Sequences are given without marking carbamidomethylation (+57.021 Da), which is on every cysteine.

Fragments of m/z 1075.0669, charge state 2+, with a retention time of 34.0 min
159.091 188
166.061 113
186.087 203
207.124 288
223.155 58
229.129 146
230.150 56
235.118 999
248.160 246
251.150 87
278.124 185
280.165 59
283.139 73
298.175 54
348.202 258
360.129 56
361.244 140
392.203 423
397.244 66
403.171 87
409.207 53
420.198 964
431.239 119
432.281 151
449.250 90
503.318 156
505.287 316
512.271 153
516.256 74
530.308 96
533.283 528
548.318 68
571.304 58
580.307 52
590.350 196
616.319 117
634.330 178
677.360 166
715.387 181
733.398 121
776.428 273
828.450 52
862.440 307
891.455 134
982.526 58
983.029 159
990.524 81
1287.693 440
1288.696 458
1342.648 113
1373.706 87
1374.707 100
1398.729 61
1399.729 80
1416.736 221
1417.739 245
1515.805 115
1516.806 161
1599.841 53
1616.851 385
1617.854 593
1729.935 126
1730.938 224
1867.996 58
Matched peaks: immonium W at 159.091 | b2 at 186.087 | internal-PH-CO at 207.124 | internal-HI-CO at 223.155 | y2-H2O at 230.150 | internal-PH at 235.118 | y2 at 248.160 | internal-HI at 251.150 | internal-PTV-H2O at 280.165 | b3 at 283.139 | internal-PTV at 298.175 | internal-PHI at 348.202 | y3 at 361.244 | a4 at 392.203 | internal-PTVV at 397.244 | b4-NH3 at 403.171 | b4 at 420.198 | y4 at 432.281 | internal-PHIT at 449.250 | y5 at 503.318 | a5 at 505.287 | internal-PTVVD at 512.271 | b5-NH3 at 516.256 | b5 at 533.283 | internal-PHITV at 548.318 | b11-H2O 2+ at 571.304 | b11 2+ at 580.307 | y6 at 590.350 | b6-H2O at 616.319 | b6 at 634.330 | internal-PHITVE at 677.360 | b7-H2O at 715.387 | b7 at 733.398 | y7 at 776.428 | b8 at 862.440 | y8 at 891.455 | y18 2+ at 982.526 | y9 at 990.524 | y12 at 1287.693 | y12 isotope at 1288.696 | b13 at 1373.706 | b13 isotope at 1374.707 | y13-H2O at 1398.729 | y13-H2O isotope at 1399.729 | y13 at 1416.736 | y13 isotope at 1417.739 | y14 at 1515.805 | y14 isotope at 1516.806 | y15 at 1616.851 | y15 isotope at 1617.854 | y16 at 1729.935 | y16 isotope at 1730.938
Sequences that fit:
* ANPHITVEPTVVDWSAALTK [very strong]
Chemical formula: C97H153N25O30
Intensity explained: 90%
Backbone bonds with an ion: 15 of 19
Protein match: Extracellular solute-binding protein family 1 (Cthe_1020, A3DE73)
Position in protein: 77-96
Observed mass: 2148.119 Da
Order not shown by the fragments: A1-N2, P9-V11, T19-K20

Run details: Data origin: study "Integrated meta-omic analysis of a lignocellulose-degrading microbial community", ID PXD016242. Sample details: organism: SEM1b microbial consortium (Ruminiclostridium thermocellum, Coprothermobacter proteolyticus, Methanothermobacter thermautotrophicus and others); material: cells from culture; medium: spruce cellulose medium; time: 13 h. Digest: trypsin. MS/MS on Q Exactive, fragmentation by HCD.